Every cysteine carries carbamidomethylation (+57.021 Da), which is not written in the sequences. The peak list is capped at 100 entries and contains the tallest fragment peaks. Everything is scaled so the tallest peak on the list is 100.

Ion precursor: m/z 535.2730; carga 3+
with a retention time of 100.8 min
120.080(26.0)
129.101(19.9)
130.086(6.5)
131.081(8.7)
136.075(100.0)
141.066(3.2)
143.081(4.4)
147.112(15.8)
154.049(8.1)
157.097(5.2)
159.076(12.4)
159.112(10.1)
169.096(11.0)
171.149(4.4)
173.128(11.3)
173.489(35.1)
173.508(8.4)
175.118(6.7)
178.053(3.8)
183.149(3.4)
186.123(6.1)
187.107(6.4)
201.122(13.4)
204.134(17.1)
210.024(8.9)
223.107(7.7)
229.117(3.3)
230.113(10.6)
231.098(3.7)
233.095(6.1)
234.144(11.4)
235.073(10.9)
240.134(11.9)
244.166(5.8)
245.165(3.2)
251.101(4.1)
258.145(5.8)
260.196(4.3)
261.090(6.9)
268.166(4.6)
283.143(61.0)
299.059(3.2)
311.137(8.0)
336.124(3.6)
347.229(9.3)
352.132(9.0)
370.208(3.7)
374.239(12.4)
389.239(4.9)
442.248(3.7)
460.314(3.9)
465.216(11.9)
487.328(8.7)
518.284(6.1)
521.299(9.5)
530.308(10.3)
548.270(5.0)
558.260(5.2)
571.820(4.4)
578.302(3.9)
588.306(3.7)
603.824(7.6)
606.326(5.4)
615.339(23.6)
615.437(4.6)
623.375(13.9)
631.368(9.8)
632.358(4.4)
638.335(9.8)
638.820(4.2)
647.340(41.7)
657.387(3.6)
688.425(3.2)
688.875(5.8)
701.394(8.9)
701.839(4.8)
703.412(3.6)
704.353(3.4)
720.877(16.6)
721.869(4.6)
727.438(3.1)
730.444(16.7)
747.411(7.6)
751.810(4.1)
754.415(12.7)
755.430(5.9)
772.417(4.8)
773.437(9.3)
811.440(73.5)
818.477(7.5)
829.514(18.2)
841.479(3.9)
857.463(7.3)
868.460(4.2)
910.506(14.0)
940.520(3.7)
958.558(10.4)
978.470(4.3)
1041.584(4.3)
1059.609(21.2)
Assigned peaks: 147.112 -> y1 | 204.134 -> y2 | 159.112 -> y3 2+ | 374.239 -> y4 | 487.328 -> y5 | 244.166 -> y5 2+ | 730.444 -> y7 | 829.514 -> y8 | 958.558 -> y9 | 1059.609 -> y10 | 530.308 -> y10 2+ | 603.824 -> y11 2+ | 647.340 -> y12 2+ | 720.877 -> y13 2+ | 311.137 -> b2 | 129.101 -> y1-H2O | 130.086 -> y1-NH3 | 186.123 -> y2-H2O | 187.107 -> y2-NH3 | 1041.584 -> y10-H2O | 521.299 -> y10-H2O 2+ | 615.339 -> y12-CH4SO 2+ | 638.335 -> y12-H2O 2+ | 638.820 -> y12-NH3 2+ | 688.875 -> y13-CH4SO 2+ | 283.143 -> a2 | 201.122 -> internal EV-CO | 229.117 -> internal EV | 231.098 -> internal TE | 235.073 -> internal SM(ox) | 336.124 -> internal SM(ox)T | 120.080 -> immonium F | 136.075 -> immonium Y
Leading candidate: YFSM(ox)TEVDKLGIGK (99%)
Molecular formula: C72H114N16O23S
Bond coverage: 12 of 13
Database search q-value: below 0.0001
Organism: Mus musculus
Precursor neutral mass: 1602.797 Da
Order not shown by the fragments: D8-K9
Probable second peptide in the scan: ASVGMYLISK (2+, m/z 534.79): 159.076 -> b2 | 234.144 -> y2 | 258.145 -> b3 | 347.229 -> y3 | 460.314 -> y4 | 623.375 -> y5 | 754.415 -> y6 | 811.440 -> y7 | 910.506 -> y8

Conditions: The sample analysed here came from Mus musculus. The digesting enzyme was trypsin. Measured on Orbitrap Fusion Lumos (HCD).